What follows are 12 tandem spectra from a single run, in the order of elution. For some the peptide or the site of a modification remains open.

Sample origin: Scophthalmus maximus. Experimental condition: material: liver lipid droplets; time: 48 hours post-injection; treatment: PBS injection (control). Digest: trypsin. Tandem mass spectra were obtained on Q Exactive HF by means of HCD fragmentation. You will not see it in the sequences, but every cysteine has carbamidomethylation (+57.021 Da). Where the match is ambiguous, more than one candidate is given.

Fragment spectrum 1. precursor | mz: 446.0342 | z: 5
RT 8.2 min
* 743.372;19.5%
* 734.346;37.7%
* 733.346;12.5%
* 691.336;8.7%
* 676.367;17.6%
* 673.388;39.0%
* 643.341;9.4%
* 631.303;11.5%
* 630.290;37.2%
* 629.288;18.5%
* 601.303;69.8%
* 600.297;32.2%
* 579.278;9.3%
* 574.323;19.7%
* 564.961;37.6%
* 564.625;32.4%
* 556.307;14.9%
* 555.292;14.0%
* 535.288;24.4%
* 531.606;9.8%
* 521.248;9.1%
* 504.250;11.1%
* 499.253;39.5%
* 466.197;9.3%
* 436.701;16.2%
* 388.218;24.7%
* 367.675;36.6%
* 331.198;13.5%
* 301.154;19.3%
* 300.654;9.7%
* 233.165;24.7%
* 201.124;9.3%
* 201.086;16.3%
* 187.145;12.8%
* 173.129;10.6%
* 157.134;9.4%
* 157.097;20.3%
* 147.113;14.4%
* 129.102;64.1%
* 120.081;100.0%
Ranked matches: {"RPSGQM[Oxidation]RPDQTKPPVFGPSK": 0.90}
Matched intensity: 42%
Assignments: imm F (120.081), y1-H2O (129.102), y1 (147.113), y3-H2O²⁺ (157.097), y3 (331.198), y4 (388.218), b13³⁺ (499.253), b9²⁺ (521.248), b14³⁺ (531.606), y5 (535.288), b15³⁺ (564.625), b15³⁺ isotope (564.961), b12-NH3²⁺ (691.336)

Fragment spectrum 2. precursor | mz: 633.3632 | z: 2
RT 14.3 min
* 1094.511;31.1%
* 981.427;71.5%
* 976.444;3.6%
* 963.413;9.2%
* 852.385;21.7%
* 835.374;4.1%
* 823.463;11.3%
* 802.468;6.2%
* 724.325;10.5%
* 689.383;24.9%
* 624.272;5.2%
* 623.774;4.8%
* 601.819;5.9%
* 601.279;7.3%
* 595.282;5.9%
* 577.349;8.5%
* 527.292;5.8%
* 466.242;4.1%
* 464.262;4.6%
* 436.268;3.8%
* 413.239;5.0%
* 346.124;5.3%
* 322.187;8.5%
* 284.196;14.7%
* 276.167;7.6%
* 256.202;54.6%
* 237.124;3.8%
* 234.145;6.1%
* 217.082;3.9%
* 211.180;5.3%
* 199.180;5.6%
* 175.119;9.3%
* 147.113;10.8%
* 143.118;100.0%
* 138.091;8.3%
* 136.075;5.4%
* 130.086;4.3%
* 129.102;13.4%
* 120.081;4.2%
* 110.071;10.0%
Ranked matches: {"VLNHLPGTTVSK": 0.90}
Matched intensity: 18%
Assignments: imm H (110.071), y1-H2O (129.102), y1-NH3 (130.086), y1 (147.113), y2 (234.145), a4 (436.268), b4 (464.262), y10²⁺ (527.292), b5 (577.349), y7 (689.383), y8 (802.468)

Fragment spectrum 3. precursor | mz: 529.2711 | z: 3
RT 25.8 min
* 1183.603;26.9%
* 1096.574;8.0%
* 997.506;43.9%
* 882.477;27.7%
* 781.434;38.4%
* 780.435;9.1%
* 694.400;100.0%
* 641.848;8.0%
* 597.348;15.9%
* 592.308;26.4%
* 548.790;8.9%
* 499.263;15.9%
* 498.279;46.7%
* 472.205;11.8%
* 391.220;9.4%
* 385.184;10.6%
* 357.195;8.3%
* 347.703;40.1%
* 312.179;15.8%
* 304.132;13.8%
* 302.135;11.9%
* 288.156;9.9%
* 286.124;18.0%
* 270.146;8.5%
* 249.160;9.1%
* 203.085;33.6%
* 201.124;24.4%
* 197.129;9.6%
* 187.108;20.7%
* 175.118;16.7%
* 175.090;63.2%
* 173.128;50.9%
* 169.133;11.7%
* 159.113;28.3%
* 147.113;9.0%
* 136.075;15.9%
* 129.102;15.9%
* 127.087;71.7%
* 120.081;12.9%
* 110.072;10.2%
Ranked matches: {"AMTVSVDTSPVSVHR": 0.99}
Matched intensity: 81%
Assignments: imm H (110.072), VS-CO internal (159.113), PV-CO internal (169.133), TV-CO internal (173.128), a2 (175.090), y1 (175.118), VS internal (187.108), PV internal (197.129), TV internal (201.124), b2 (203.085), TVS-H2O internal (270.146), b3-H2O (286.124), TVS internal (288.156), SVD internal (302.135), b3 (304.132), y2 (312.179), y6²⁺ (347.703), y7²⁺ (391.220), y4 (498.279), y9²⁺ (499.263), y10²⁺ (548.790), y11²⁺ (592.308), y5 (597.348), y12²⁺ (641.848), y6 (694.400), y7 (781.434), y8 (882.477), y9 (997.506), y10 (1096.574), y11 (1183.603)

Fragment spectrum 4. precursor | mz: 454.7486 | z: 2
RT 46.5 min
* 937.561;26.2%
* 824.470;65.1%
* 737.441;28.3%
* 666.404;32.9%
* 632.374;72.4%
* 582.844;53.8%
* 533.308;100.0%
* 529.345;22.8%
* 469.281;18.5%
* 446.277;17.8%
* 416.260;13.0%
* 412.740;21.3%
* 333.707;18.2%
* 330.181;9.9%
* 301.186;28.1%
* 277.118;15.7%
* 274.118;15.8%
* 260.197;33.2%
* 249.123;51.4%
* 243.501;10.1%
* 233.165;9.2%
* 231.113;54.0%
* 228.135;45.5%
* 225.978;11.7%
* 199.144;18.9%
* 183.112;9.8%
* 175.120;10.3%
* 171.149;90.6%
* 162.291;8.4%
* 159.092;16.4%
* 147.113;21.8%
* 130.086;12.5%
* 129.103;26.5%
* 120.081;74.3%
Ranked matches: {"EFVSWLK": 0.95}
Matched intensity: 42%
Assignments: imm F (120.081), y1-H2O (129.103), y1-NH3 (130.086), y1 (147.113), imm W (159.092), a2 (249.123), y2 (260.197), b2 (277.118), y3 (446.277), y4 (533.308), y5 (632.374)
Further peaks fit a co-eluting peptide: VVGGLLSAHLLAGR, charge 3, m/z 454.95; its peaks: y1 (175.120), b2 (199.144), y4 (416.260), y5 (529.345), y6 (666.404), y7 (737.441), y8 (824.470), y9 (937.561)

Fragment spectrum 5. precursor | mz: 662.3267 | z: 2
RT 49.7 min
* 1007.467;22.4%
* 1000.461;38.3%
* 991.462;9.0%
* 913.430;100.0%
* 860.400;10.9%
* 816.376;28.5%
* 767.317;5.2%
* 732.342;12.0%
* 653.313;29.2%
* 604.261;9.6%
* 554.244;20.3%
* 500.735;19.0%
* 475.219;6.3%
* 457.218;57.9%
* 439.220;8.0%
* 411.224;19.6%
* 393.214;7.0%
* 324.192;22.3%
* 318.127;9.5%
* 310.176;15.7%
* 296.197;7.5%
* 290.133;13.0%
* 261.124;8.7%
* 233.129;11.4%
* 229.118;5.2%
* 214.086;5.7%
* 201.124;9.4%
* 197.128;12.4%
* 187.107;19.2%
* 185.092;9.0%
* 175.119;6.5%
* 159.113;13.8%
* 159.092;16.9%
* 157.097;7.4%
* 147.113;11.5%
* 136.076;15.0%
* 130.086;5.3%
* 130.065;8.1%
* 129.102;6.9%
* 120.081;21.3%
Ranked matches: {"[Gln->pyro-Glu]-QIVSPYVDEYK": 0.99}
Matched intensity: 77%
Assignments: y1-H2O (129.102), y1-NH3 (130.086), imm Y (136.076), y1 (147.113), SP-CO internal (157.097), VS-CO internal (159.113), SP internal (185.092), VS internal (187.107), a2 (197.128), PY-CO internal (233.129), PY internal (261.124), a3 (296.197), y2 (310.176), b3 (324.192), b4-H2O (393.214), b4 (411.224), y3 (439.220), y7²⁺ (457.218), PYVD internal (475.219), y8²⁺ (500.735), y4 (554.244), PYVDE internal (604.261), y5 (653.313), y6 (816.376), y7 (913.430), y8 (1000.461)

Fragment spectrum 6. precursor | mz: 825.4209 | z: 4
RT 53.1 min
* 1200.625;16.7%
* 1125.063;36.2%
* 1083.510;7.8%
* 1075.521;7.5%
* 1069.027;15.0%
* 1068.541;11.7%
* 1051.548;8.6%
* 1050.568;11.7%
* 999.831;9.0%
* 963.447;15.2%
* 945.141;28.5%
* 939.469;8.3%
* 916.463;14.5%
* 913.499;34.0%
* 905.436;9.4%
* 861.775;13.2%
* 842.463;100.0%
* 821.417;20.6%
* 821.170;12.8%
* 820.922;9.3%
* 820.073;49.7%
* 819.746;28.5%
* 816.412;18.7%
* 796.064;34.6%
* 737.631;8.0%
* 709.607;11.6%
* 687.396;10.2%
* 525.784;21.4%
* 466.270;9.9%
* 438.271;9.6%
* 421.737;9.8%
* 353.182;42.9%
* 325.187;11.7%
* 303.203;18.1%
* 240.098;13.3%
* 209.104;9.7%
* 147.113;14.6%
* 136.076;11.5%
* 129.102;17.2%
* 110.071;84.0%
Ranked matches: {"[Gln->pyro-Glu]-QQLISYHTEGQGEDKEVPLLHAPVEVDGVK": 0.90}
Matched intensity: 83%
Assignments: imm H (110.071), y1-H2O (129.102), imm Y (136.076), y1 (147.113), HA internal (209.104), b2 (240.098), y3 (303.203), a3 (325.187), b3 (353.182), y8²⁺ (421.737), a4 (438.271), b4 (466.270), y10²⁺ (525.784), y13²⁺ (687.396), b21³⁺ (796.064), b22³⁺ (819.746), b22³⁺ isotope (820.073), precursor-H2O⁴⁺ (820.922), precursor-NH3⁴⁺ (821.170), precursor-NH3⁴⁺ isotope (821.417), y8 (842.463), y24³⁺ (861.775), y9 (913.499), y26³⁺ (945.141), b17²⁺ (963.447), y10 (1050.568), b9 (1083.510), b20²⁺ (1125.063)

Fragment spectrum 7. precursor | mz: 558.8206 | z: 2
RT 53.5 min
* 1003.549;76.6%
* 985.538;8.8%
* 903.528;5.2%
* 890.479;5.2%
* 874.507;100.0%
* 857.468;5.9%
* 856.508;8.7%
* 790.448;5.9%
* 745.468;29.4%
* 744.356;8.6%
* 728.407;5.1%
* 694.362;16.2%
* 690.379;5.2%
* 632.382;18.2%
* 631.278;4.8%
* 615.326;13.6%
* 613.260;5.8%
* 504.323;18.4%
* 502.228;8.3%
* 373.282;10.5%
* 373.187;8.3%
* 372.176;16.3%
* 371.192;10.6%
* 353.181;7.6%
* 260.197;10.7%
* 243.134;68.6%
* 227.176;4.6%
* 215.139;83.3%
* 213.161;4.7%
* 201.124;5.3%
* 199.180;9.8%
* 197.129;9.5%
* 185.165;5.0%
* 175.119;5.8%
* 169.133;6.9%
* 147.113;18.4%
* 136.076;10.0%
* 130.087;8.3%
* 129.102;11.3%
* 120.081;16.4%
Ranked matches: {"IEELQMLLK": 0.99}
Matched intensity: 78%
Assignments: y1-H2O (129.102), y1-NH3 (130.087), y1 (147.113), LL-CO internal (199.180), a2 (215.139), LL internal (227.176), b2 (243.134), y2 (260.197), ELQ-H2O internal (353.181), ELQ internal (371.192), b3 (372.176), y3 (373.282), y4 (504.323), y5 (632.382), b6 (744.356), y6 (745.468), y7-H2O (856.508), y7-NH3 (857.468), y7 (874.507), y8-H2O (985.538), y8 (1003.549)

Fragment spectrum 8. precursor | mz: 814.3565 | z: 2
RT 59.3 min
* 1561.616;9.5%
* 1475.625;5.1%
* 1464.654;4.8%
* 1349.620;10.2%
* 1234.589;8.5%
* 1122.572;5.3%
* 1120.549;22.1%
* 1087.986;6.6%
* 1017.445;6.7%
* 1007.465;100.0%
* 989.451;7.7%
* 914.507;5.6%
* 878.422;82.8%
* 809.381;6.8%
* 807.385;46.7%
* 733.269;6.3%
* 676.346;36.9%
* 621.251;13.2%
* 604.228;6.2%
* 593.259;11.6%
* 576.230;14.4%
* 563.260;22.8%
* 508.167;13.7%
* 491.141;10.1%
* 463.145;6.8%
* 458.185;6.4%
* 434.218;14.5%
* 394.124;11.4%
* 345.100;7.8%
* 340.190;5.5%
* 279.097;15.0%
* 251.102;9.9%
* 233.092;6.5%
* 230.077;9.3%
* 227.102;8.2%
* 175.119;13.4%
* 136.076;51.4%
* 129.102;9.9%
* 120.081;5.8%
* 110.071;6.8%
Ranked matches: {"YDDNLEAMLECVR": 0.99}
Matched intensity: 82%
Assignments: imm Y (136.076), y1 (175.119), DN internal (230.077), a2 (251.102), b2 (279.097), b3 (394.124), y3 (434.218), DDNL internal (458.185), b4-NH3 (491.141), b4 (508.167), y4 (563.260), a5 (593.259), b5-NH3 (604.228), b5 (621.251), y5 (676.346), b6-NH3 (733.269), y6 (807.385), y7 (878.422), y8-H2O (989.451), y8 (1007.465), y9 (1120.549), y10 (1234.589), y11 (1349.620), y12 (1464.654)

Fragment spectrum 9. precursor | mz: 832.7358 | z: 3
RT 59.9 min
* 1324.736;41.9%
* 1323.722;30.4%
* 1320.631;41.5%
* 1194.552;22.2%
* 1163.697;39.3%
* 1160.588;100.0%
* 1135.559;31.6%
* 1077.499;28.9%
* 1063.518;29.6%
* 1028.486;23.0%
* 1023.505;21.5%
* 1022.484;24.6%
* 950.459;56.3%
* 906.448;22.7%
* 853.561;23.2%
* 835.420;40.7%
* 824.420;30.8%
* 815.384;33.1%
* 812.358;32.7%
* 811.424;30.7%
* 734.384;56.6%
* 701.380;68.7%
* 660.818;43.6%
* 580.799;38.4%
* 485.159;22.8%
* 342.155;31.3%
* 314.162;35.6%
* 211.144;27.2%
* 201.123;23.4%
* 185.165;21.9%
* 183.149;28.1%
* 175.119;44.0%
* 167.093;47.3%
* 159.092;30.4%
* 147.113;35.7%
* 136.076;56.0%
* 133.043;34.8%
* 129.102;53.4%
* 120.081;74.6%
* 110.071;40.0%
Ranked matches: {"GSSESTTVSQVICPLDTPADYIR": 0.90}
Matched intensity: 34%
Assignments: imm C(cam) (133.043), imm Y (136.076), y1 (175.119), y10²⁺ (580.799), y11²⁺ (660.818), y6 (734.384), y7 (835.420), y8 (950.459), y10 (1160.588), y11 (1320.631)

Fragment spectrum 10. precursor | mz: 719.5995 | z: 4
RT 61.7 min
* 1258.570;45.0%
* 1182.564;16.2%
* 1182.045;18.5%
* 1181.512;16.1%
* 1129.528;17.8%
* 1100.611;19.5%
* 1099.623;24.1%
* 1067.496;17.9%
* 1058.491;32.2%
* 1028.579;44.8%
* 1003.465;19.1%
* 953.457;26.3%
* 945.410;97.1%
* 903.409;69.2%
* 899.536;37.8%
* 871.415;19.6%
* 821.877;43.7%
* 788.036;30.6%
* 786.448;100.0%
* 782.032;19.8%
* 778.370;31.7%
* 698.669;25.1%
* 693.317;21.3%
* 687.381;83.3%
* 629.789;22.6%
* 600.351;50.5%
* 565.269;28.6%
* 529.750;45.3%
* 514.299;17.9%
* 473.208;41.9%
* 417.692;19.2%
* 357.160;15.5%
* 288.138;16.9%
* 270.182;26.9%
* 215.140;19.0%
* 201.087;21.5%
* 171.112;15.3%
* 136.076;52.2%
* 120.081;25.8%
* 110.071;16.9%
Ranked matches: {"IGVMLPMQTVYSGITSHVHVQM[Oxidation]CDR": 0.90}
Matched intensity: 33%
Assignments: imm H (110.071), imm Y (136.076), b2 (171.112), b3 (270.182), GVM internal (288.138), PMQ internal (357.160), b5 (514.299), y11²⁺ (693.317), y13²⁺ (778.370), y20³⁺ (788.036), y14²⁺ (821.877), y15²⁺ (903.409), y17²⁺ (1003.465), y18-H2O²⁺ (1058.491), y18²⁺ (1067.496)
Further peaks fit a co-eluting peptide: SGIHSGDYQLAEIVSPGLWK, charge 3, m/z 719.70; its peaks: y5 (600.351), y6 (687.381), y7 (786.448), y8 (899.536), b9 (945.410), y9 (1028.579), y10 (1099.623), b11 (1129.528), b12 (1258.570)

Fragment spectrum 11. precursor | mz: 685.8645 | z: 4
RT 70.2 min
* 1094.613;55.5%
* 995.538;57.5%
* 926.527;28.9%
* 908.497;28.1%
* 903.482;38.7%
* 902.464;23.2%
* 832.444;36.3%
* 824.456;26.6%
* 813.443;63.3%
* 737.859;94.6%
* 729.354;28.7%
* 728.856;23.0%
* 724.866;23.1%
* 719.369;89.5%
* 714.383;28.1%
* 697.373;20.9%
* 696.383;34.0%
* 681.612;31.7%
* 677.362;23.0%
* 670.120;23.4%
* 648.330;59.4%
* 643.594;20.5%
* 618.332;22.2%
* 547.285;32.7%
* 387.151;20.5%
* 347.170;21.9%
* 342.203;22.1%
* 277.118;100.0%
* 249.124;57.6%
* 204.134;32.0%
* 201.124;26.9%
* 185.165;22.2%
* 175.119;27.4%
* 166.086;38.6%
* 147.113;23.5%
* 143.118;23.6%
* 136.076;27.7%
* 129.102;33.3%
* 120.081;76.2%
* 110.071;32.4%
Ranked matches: {"GLTHLDIVSHEM[Oxidation]VLNQIQHILEGK": 0.60}
Assignments: imm H (110.071), y1-H2O (129.102), a2 (143.118), y1 (147.113), y2 (204.134), precursor-NH3⁴⁺ (681.612), b13²⁺ (724.866), y7 (824.456), b16²⁺ (902.464)

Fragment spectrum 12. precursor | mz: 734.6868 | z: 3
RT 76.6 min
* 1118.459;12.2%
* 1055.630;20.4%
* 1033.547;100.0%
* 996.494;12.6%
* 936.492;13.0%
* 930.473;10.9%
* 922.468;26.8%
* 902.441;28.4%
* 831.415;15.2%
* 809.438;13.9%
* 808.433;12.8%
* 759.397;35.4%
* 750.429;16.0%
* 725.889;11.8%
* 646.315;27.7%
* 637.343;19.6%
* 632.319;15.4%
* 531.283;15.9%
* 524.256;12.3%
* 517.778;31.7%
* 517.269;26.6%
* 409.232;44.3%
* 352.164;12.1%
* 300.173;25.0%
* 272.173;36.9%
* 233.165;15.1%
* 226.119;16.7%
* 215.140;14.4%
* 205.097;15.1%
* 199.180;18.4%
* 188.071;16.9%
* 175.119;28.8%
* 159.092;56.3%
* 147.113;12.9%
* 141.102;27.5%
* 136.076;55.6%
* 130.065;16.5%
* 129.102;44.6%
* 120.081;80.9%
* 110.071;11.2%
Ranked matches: {"LWLEQTGCAFDMLLDPHR": 0.90}
Matched intensity: 33%
Assignments: imm H (110.071), imm F (120.081), imm W (159.092), y1 (175.119), a2 (272.173), b2 (300.173), y3 (409.232), y4 (524.256), y5 (637.343), y6 (750.429), y8 (996.494)